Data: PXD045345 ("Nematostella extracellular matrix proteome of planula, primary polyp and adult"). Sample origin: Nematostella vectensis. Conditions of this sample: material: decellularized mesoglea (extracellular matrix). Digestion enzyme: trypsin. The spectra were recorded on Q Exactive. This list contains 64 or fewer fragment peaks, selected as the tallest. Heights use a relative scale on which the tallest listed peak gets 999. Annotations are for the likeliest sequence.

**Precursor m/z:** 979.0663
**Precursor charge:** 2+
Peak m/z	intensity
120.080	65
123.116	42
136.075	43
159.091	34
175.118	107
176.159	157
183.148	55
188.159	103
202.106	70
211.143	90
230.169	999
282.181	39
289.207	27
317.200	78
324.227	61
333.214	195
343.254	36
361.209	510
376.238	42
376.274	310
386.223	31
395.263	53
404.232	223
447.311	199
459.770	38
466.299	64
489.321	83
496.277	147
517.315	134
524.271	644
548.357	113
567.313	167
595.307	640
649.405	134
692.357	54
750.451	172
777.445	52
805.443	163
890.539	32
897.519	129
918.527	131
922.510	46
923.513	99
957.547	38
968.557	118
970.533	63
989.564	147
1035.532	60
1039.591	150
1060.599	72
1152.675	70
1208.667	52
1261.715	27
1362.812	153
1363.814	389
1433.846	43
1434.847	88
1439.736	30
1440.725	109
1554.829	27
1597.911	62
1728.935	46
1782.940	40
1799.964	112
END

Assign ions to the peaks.
376.274 y1; 447.311 y2; 548.357 y3; 649.405 y4; 750.451 y5; 897.519 y6; 968.557 y7; 1039.591 y8; 1152.675 y9; 1362.812 y11; 1433.846 y12; 361.209 b1; 524.271 b2; 595.307 b3; 692.357 b4; 805.443 b5; 918.527 b6; 989.564 b7; 1060.599 b8; 333.214 a1; 496.277 a2; 567.313 a3; 777.445 a5; 183.148 int(PL-CO); 211.143 int(PL); 282.181 int(APL); 324.227 int(PLL); 395.263 int(APLL); 466.299 int(PLLAA); 120.080 imm(F); 136.075 imm(Y); 230.169 intact tag

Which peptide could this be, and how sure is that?
* (tmt)-MYAPLLAAFTTTAK(tmt) - firm, 99%

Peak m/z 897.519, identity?
Ion y6 is the peak at m/z 897.519: the last 6 residues (FTTTAK), charge 1+.